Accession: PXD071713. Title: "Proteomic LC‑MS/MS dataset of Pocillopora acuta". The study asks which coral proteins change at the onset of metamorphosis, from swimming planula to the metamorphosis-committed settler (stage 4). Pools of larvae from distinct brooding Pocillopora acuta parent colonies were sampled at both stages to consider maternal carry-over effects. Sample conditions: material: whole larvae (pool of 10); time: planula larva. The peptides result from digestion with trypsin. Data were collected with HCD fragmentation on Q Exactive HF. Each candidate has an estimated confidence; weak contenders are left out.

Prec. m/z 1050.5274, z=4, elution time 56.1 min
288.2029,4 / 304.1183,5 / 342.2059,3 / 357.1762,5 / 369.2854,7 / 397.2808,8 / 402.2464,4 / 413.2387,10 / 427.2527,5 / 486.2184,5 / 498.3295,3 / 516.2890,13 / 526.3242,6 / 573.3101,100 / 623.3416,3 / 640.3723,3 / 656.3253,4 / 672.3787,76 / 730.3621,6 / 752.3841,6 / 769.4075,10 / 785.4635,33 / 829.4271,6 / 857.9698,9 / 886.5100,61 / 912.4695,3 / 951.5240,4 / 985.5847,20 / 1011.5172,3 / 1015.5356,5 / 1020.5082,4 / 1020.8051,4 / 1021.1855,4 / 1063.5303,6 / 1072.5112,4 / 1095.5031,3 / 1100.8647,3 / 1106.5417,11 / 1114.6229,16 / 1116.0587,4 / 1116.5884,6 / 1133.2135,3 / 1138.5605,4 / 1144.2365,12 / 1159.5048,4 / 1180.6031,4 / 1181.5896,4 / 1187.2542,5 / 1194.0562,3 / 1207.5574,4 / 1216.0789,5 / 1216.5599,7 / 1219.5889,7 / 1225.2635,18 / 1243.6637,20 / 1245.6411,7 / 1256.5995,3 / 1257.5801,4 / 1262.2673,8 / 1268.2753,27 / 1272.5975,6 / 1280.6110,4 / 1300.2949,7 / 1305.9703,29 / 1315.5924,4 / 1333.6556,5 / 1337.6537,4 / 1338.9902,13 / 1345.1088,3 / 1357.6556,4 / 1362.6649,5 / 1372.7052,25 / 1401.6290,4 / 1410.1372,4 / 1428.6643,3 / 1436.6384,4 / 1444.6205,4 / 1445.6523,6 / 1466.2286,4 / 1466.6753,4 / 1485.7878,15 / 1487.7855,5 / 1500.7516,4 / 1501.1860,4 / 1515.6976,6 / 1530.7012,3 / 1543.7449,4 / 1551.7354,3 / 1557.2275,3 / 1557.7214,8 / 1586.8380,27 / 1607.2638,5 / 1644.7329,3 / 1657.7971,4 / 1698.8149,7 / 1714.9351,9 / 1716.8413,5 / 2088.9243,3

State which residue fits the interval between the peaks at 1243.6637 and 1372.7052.
The spacing of 129.0415 matches glutamate (E), whose residue mass is 129.0426.

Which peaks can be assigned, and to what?
288.20 y2 +LR; 402.25 y3 +N; 516.29 y4 +N; 573.31 y5 +G; 672.38 y6 +V; 785.46 y7 +L; 886.51 y8 +T; 985.58 y9 +V; 1114.62 y10 +E; 1243.66 y11 +E; 1372.71 y12 +E; 1485.79 y13 +L; 1586.84 y14 +T; 1714.94 y15 +K; 857.97 y15^2; 1015.54 y18^2 +ESV; 1020.51 y27^3; 1063.53 y28^3 +E; 1106.54 y29^3 +E; 1144.24 y30^3 +L; 1187.25 y31^3 +E; 1225.26 y32^3 +N; 1268.28 y33^3 +E; 1305.97 y34^3 +L; 1338.99 y35^3 +V; 1362.66 y36^3 +A; 397.28 b4; 526.32 b5 +E; 640.37 b6 +N; 769.41 b7 +E; 1357.66 b24^2; 623.34 b6-NH3; 752.38 b7-NH3; 1698.81 b30-H2O^2; 369.29 a4; 498.33 a5; 357.18 LEN internal; 413.24 AVLE internal; 486.22 LENE internal

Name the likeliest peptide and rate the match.
IAVLENELEETENRAEEAEESVKTLEEEVTLVGNNLR
Match confidence: 0.99

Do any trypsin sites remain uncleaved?
2, located after R14 and K23.